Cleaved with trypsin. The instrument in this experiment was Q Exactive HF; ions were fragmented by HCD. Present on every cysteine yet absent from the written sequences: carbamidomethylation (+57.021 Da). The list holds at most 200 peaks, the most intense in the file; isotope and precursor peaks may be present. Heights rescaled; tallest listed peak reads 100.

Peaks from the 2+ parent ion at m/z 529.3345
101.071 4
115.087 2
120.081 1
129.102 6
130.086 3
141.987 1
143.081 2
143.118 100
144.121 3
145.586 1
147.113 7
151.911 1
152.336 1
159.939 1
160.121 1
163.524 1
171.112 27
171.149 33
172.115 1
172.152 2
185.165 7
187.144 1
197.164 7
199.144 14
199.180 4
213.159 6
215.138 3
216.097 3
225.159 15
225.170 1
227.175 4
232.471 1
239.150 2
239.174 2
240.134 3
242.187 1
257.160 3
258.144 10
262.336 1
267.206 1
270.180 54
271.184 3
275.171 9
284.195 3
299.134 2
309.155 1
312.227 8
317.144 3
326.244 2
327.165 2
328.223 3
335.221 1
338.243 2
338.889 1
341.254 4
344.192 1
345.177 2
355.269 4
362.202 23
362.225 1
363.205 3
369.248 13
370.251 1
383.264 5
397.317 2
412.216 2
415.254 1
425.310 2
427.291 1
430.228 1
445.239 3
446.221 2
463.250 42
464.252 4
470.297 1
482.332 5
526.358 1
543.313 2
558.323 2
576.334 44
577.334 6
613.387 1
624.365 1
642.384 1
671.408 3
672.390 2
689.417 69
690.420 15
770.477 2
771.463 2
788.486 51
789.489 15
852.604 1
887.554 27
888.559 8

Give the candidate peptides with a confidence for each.
GIVVLITSQK [99%]

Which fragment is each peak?
a2 (143.118), y6 (689.417), b3 (270.180), y7 (788.486), y5 (576.334), y4 (463.250), internal VV-CO (171.149), y8 (887.554), b2 (171.112), y3 (362.202), y6 iso1 (690.420), y7 iso1 (789.489), internal VV (199.144), b4 (369.248), y2-NH3 (258.144), y2 (275.171), internal IVV (312.227), y8 iso1 (888.559), y1 (147.113), internal IV-CO (185.165), internal IV (213.159), y1-H2O (129.102), y5 iso1 (577.334), b5 (482.332), internal LI-CO (199.180), a4 (341.254), y4 iso1 (464.252), internal LI (227.175), imm(Q) (101.071), y4-H2O (445.239), b3 iso1 (271.184), y1-NH3 (130.086), a2 iso1 (144.121), y2-H2O (257.160), y6-H2O (671.408), y3 iso1 (363.205), internal TSQ (317.144), internal SQ (216.097), internal LIT (328.223), internal IT (215.138), internal IVVL (425.310), y3-NH3 (345.177), internal TSQ-H2O (299.134), y5-H2O (558.323), y4-NH3 (446.221), y6-NH3 (672.390), internal VLI (326.244), y7-NH3 (771.463), internal VV-CO iso1 (172.152), y7-H2O (770.477), internal IT-CO (187.144), y3-H2O (344.192), b4 iso1 (370.251), internal ITSQ (430.228), a3 (242.187), b2 iso1 (172.115), internal VLIT (427.291), internal LITS (415.254)

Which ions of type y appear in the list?
y1, y2, y3, y4, y5, y6, y7 and y8.

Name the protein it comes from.
UPF0603 protein At1g54780, chloroplastic (At1g54780, Q9ZVL6, Arabidopsis thaliana), residues 166 to 175.

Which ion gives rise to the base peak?
The ion at m/z 143.118 is a2, corresponding to the first 2 residues (GI), charge 1+, minus CO.

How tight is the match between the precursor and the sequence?
Calc. m/z 529.3344, error +0.1 ppm.